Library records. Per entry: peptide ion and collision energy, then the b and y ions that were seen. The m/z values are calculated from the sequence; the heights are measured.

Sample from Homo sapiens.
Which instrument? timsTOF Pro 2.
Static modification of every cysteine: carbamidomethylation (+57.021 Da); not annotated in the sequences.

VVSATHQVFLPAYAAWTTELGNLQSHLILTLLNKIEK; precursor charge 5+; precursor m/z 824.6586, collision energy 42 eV
286.176 : 583 (b3)
362.193 : 282 (b7²⁺)
372.734 : 791 (y6²⁺)
389.239 : 630 (y3)
411.727 : 724 (b8²⁺)
485.261 : 664 (b9²⁺)
517.334 : 583 (y4)
592.884 : 60 (y10²⁺)
595.320 : 577 (b6)
625.848 : 530 (b12²⁺)
631.377 : 335 (y5)
649.426 : 623 (y11²⁺)
723.378 : 677 (b7)
742.898 : 309 (b14²⁺)
744.461 : 456 (y6)
761.472 : 396 (y13²⁺)
822.447 : 945 (b8)
825.501 : 382 (y14²⁺)
857.545 : 329 (y7)
882.043 : 577 (y15²⁺)
921.981 : 637 (b17²⁺)
939.065 : 389 (y16²⁺)
958.593 : 396 (y8)
967.575 : 999 (y17²⁺)
969.515 : 872 (b9)
1024.117 : 496 (y18²⁺)
1071.677 : 503 (y9)
1082.599 : 570 (b10)
1088.639 : 597 (y19²⁺)
1139.162 : 503 (y20²⁺)
1184.761 : 456 (y10)
1189.686 : 322 (y21²⁺)
1235.642 : 282 (b23²⁺)
1250.689 : 315 (b12)
1297.845 : 235 (y11)
1318.245 : 375 (y23²⁺)

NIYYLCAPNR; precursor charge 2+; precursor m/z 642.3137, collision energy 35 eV
228.134 : 403 (b2)
386.215 : 506 (y3)
391.198 : 131 (b3)
457.252 : 248 (y4)
554.261 : 96 (b4)
617.282 : 251 (y5)
667.345 : 217 (b5)
730.366 : 200 (y6)
827.376 : 193 (b6)
893.430 : 999 (y7)
898.413 : 124 (b7)
1056.493 : 796 (y8)

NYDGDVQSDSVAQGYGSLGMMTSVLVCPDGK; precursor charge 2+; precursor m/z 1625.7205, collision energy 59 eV
393.140 : 911 (b3)
416.214 : 933 (y4)
576.245 : 999 (y5)
664.257 : 680 (b6)
788.397 : 483 (y7)
792.316 : 241 (b7)
879.348 : 823 (b8)
994.375 : 220 (b9)
1075.545 : 834 (y10)
1180.475 : 417 (b11)
1251.512 : 736 (b12)
1379.571 : 702 (b13)

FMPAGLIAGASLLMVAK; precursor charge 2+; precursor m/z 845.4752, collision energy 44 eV
218.150 : 94 (y2)
279.116 : 81 (b2)
317.218 : 174 (y3)
376.169 : 87 (b3)
447.206 : 103 (b4)
448.259 : 342 (y4)
504.228 : 84 (b5)
561.343 : 129 (y5)
617.312 : 254 (b6)
674.427 : 123 (y6)
730.396 : 111 (b7)
761.459 : 199 (y7)
801.433 : 101 (b8)
832.496 : 108 (y8)
858.454 : 144 (b9)
889.518 : 748 (y9)
960.555 : 999 (y10)
1016.523 : 62 (b11)
1073.639 : 536 (y11)
1186.723 : 84 (y12)
1243.744 : 65 (y13)
1314.781 : 61 (y14)
1411.834 : 101 (y15)
1472.800 : 83 (b15)
1542.875 : 48 (y16)

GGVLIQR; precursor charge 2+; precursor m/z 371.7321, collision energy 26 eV
214.119 : 531 (b3)
303.178 : 673 (y2)
327.203 : 289 (b4)
416.262 : 683 (y3)
440.287 : 615 (b5)
529.346 : 999 (y4)
628.414 : 373 (y5)
685.436 : 47 (y6)

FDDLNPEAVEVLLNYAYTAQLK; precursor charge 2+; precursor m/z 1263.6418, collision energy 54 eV
605.257 : 433 (b5)
723.404 : 773 (y6)
902.389 : 258 (b8)
957.504 : 834 (y8)
1071.547 : 679 (y9)
1130.500 : 628 (b10)
1184.631 : 515 (y10)
1229.568 : 536 (b11)
1297.715 : 999 (y11)

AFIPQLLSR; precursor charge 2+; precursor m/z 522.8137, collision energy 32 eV
219.113 : 54 (b2)
375.235 : 70 (y3)
429.250 : 6 (b4)
488.319 : 129 (y4)
616.378 : 90 (y5)
713.430 : 999 (y6)
826.515 : 66 (y7)

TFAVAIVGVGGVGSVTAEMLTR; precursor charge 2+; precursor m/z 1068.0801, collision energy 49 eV
320.160 : 493 (b3)
389.251 : 184 (y3)
419.229 : 224 (b4)
490.266 : 253 (b5)
520.291 : 265 (y4)
603.350 : 999 (b6)
649.334 : 330 (y5)
702.419 : 493 (b7)
720.371 : 339 (y6)
759.440 : 212 (b8)
821.419 : 37 (y7)
858.508 : 726 (b9)
915.530 : 204 (b10)
920.487 : 232 (y8)
972.551 : 192 (b11)
1007.519 : 277 (y9)
1064.541 : 428 (y10)
1071.620 : 192 (b12)
1128.641 : 245 (b13)
1163.609 : 192 (y11)
1220.630 : 192 (y12)
1277.652 : 326 (y13)
1376.720 : 110 (y14)
1433.742 : 192 (y15)
1532.810 : 228 (y16)

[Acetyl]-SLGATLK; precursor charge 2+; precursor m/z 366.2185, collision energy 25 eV
243.134 : 228 (b2)
260.197 : 202 (y2)
300.155 : 92 (b3)
361.245 : 297 (y3)
489.303 : 999 (y5)
602.387 : 333 (y6)